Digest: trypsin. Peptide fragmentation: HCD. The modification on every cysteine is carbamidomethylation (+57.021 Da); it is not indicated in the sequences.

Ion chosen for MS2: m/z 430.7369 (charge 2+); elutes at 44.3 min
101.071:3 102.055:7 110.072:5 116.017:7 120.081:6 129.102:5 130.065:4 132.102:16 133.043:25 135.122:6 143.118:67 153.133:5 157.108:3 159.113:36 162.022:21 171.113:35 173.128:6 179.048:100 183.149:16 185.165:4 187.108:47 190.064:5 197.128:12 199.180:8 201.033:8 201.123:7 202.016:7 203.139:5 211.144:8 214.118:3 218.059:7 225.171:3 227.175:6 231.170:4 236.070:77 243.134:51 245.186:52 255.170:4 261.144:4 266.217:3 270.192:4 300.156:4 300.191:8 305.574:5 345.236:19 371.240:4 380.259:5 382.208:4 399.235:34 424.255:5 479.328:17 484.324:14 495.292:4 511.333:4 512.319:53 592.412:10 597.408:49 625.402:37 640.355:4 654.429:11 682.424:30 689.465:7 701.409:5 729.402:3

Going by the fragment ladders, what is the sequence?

The neutral mass of the precursor (m/z 430.7369, 2+) is 859.459 Da.

The b series goes from the N-terminus, and its starting value is a proton (1.007):
b2 270.192: +269.185 = a gap that may be L/I + R (this step gives no order)
b3 399.235: +129.043 = E
b4 512.319: +113.084 = L/I
b5 625.402: +113.083 = L/I
b6 682.424: +57.022 = G
Remaining mass between the last b ion and MH+ - H2O: 160.03 = C(+57.02)

Sequence with mass gaps: [269.185]ELLGC. Each L may be isoleucine.

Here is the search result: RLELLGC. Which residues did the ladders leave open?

269.185 Da is RL, whose residues add up to 269.185.
Its calculated mass is 859.459 Da, and the precursor gives 859.459.

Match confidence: confident, 98%
Annotation: imm E at 102.055; imm C(cam) at 133.043; y1 at 179.048; y2-H2O at 218.059; y2 at 236.070; b2 at 270.192; a3 at 371.240; b3-NH3 at 382.208; b3 at 399.235; a4 at 484.324; b4-NH3 at 495.292; b4 at 512.319; a5 at 597.408; b5 at 625.402; a6 at 654.429; b6 at 682.424